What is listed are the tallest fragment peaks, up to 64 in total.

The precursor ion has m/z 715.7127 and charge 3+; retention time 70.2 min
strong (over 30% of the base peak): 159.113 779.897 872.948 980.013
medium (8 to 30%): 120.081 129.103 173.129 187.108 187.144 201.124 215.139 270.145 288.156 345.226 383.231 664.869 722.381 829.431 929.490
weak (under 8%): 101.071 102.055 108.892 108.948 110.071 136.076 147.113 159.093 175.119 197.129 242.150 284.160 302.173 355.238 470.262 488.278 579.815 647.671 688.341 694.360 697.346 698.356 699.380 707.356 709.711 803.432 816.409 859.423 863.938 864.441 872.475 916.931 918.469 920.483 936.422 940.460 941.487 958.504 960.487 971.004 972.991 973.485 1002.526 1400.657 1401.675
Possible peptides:
#1 SVTISVDDGIRPGTTVSDLGR	99%
Formula: C89H153N27O34; Mass error: +4.2 ppm; Matched intensity: 79%; Backbone bonds with an ion: 11 of 20
Labelled peaks: 159.113 [a2], 173.129 [VT-CO internal], 175.119 [y1], 187.108 [b2], 187.144 [TI-CO internal], 197.129 [TI-H2O internal], 201.124 [VT internal], 215.139 [TI internal], 270.145 [b3-H2O], 284.160 [TIS-H2O internal], 288.156 [b3], 302.173 [TIS internal], 345.226 [y3], 383.231 [b4-H2O], 470.262 [b5-H2O], 579.815 [y11^2+], 664.869 [y13^2+], 709.711 [p-H2O^3+], 722.381 [y14^2+], 779.897 [y15^2+], 829.431 [y16^2+], 863.938 [y17-H2O^2+], 864.441 [y17-NH3^2+], 872.948 [y17^2+], 920.483 [y18-H2O^2+], 929.490 [y18^2+], 971.004 [y19-H2O^2+], 980.013 [y19^2+], 1002.526 [y10]

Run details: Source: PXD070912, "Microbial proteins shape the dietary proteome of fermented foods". Digestion was done with trypsin. MS instrument: Orbitrap Exploris 480 | fragmentation: HCD.